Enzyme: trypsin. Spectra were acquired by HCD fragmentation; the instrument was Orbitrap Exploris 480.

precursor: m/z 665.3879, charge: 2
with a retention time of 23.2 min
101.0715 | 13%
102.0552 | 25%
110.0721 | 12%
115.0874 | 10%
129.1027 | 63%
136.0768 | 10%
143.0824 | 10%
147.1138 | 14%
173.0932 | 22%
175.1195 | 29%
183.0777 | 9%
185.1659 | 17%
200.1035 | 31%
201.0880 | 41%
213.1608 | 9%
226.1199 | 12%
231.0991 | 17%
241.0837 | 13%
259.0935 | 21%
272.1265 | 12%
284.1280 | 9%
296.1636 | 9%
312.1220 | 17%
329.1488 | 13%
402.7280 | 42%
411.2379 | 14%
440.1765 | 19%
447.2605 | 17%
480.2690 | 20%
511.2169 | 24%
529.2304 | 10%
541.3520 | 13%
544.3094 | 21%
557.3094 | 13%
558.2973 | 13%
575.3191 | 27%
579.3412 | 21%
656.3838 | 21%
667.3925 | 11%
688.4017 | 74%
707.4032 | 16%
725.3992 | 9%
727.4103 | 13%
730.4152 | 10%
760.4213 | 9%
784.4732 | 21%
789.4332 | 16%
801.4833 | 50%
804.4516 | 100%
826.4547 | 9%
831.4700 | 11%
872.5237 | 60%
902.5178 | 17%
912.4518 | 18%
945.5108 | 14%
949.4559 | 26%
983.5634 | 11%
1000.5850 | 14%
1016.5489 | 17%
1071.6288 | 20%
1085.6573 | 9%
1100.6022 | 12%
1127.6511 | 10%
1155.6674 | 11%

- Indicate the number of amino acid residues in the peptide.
  The peptide has 12 residues.

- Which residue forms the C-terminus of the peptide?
  It is arginine (R).

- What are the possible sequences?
  VLAYRGEIPGVR (confidence 99%)

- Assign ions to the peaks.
  175.1195: y1 | 541.3520: y5 | 727.4103: y7 | 213.1608: b2 | 447.2605: b4 | 789.4332: b7 | 902.5178: b8 | 1155.6674: b11 | 411.2379: y4-17 | 1100.6022: y10-17 | 185.1659: a2 | 656.3838: p-18^2+ | 102.0552: E immonium | 136.0768: Y immonium
Another precursor seems to contribute: EEAQAIIQQATK/2 at m/z 665.36, with 147.1138: y1 | 259.0935: b2 | 529.2304: b5 | 575.3191: y5 | 688.4017: y6 | 801.4833: y7 | 872.5237: y8 | 1000.5850: y9 | 1071.6288: y10